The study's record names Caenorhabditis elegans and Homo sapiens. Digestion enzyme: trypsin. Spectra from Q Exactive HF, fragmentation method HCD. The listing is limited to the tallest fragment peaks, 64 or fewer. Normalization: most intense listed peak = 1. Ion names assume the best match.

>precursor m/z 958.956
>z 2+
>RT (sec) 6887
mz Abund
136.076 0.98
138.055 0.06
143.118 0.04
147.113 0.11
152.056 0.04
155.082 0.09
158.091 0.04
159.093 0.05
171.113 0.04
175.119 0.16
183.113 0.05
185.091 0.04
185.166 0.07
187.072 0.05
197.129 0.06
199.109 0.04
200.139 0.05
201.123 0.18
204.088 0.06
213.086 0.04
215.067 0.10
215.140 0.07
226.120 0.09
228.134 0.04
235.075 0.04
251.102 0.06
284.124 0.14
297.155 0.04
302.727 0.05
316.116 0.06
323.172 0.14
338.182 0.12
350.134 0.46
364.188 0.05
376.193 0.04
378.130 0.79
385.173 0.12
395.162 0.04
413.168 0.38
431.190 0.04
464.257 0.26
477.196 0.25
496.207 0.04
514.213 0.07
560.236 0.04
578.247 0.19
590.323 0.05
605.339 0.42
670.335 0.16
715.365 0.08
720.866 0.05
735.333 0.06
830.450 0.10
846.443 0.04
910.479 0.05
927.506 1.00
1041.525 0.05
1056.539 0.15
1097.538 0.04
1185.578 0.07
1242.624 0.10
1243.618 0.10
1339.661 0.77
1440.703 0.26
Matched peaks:
ion	m/z
y1 +R	175.119
y2 +Y	338.182
y5 +PGI	605.339
y7 +PQ	830.450
y8 +P	927.506
y8^2	464.257
y9 +E	1056.539
y10 +E	1185.578
y11 +G	1242.624
y12 +P	1339.661
y12^2	670.335
y13 +T	1440.703
y13^2	720.866
b2 +[Acetyl]-GD	215.067
b3 +Y	378.130
b4 +V	477.196
b5 +T	578.247
y1-NH3	158.091
y8-NH3	910.479
b5-H2O	560.236
a2	187.072
a3	350.134
GI-CO internal	143.118
PG internal	155.082
GI internal	171.113
VT-H2O internal	183.113
TP internal	199.109
VT internal	201.123
PQ internal	226.120
PGE internal	284.124
GEE internal	316.116
PPQ internal	323.172
YVT internal	364.188
TPGE internal	385.173
PGEE internal	413.168
imm(Y)	136.076
y11 M+1	1243.618
Rank 1: [Acetyl]-GDYVTPGEEPPQPGIYR
Confidence: 99%
PTMs: acetylation on the N-terminus | Formula: C86H125N21O29 | Theoretical neutral mass: 1915.8952 Da | Share of listed intensity explained: 85% | Cleavages seen: 12 of 16 | Protein: V-type proton ATPase 116 kDa subunit a 1 (unc-32, P30628) | Species: Caenorhabditis elegans | Order not shown by the fragments: G1-D2, P11-Q12, P13-I15